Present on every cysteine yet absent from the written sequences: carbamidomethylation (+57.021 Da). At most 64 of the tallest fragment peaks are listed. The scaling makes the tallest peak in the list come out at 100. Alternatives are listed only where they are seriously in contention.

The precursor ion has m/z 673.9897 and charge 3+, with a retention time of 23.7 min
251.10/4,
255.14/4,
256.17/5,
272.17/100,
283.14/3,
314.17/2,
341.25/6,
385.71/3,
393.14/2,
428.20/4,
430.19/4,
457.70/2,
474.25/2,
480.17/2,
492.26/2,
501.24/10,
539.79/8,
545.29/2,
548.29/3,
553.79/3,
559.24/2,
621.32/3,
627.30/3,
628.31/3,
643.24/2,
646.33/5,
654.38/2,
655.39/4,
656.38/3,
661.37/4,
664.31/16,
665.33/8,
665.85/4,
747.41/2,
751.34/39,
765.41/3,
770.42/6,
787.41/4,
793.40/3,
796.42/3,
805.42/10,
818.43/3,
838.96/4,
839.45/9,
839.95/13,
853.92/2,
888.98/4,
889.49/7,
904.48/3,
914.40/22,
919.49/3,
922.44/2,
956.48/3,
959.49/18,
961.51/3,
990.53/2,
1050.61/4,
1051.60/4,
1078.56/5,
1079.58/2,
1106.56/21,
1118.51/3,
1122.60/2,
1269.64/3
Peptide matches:
1) LAEPHLGSPGFYSYNDPR	0.99
Elemental formula: C92H130N24O28 | Monoisotopic mass: 2018.9486 Da | Precursor error: -0.7 ppm | Bond coverage: 11 of 17 | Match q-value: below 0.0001 | From protein: UvrABC system protein A (snorO, Q1D8L1) | Residues: 116-133 | Taxon: Myxococcus xanthus | Neutral mass: 2018.947 Da | Residues whose order the peaks leave open: L1-E3, P4-H5, G7-S8, N15-D16, P17-R18
Fragment assignments: {"int. YS": 251.10, "y2-NH3+": 255.14, "y2+": 272.17, "b3+": 314.17, "int. YND": 393.14, "y7++": 457.70, "int. SYND": 480.17, "int. PHLGS": 492.26, "y4+": 501.24, "b5+": 548.29, "b11++": 553.79, "b6+": 661.37, "y5+": 664.31, "y6+": 751.34, "b8-H2O+": 787.41, "b8+": 805.42, "y7+": 914.40, "b10+": 959.49, "b11+": 1106.56, "y9+": 1118.51}

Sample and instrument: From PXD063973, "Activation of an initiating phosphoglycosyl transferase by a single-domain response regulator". Organism: Myxococcus xanthus DK 1622. Experimental condition: strain: DK1622 background; material: cells. For digestion, trypsin was used. Which instrument and fragmentation? Orbitrap Exploris 480 and HCD.